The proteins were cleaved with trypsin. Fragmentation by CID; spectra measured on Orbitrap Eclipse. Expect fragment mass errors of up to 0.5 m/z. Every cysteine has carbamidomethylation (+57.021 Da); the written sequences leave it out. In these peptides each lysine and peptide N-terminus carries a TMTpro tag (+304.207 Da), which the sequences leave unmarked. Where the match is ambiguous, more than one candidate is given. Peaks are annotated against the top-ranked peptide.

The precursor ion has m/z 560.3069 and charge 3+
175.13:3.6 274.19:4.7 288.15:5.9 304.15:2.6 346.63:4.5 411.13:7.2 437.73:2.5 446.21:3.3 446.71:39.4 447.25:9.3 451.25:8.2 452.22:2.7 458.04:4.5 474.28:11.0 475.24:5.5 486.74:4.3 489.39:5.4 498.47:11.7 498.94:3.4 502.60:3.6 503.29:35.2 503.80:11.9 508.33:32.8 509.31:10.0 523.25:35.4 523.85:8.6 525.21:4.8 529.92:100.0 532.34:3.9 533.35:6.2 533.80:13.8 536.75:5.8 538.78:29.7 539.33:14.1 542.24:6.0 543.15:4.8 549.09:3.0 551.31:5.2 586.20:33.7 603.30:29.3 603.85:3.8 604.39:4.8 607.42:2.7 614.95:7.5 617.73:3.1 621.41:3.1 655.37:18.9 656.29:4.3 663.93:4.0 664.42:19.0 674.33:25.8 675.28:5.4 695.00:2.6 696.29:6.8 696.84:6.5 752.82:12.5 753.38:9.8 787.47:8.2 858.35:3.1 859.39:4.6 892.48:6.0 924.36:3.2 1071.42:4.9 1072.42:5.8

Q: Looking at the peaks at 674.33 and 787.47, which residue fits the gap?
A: Taking the difference yields 113.14, in agreement with leucine or isoleucine (L/I), residue mass 113.08.

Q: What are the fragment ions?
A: 175.13 (y1 +R), 288.15 (y2 +I), 474.28 (y3 +W), 674.33 (y5 +AE), 787.47 (y6 +L), 858.35 (y7 +A), 529.92 (y9(2+) +AE), 621.41 (b3 +STQ), 892.48 (b6 +AEA), 446.71 (b6(2+)), 503.29 (b7(2+) +L), 538.78 (b8(2+) +A), 752.82 (b11(2+) +EWI), 586.20 (y4-NH3), 664.42 (a4)

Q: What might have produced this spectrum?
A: STQAEALAEWIR (very high)

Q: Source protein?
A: Thymidylate kinase (tmk, A0A291QD58), residues 523 to 534.

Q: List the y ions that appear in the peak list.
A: y1, y2, y3, y5, y6, y7 and y9.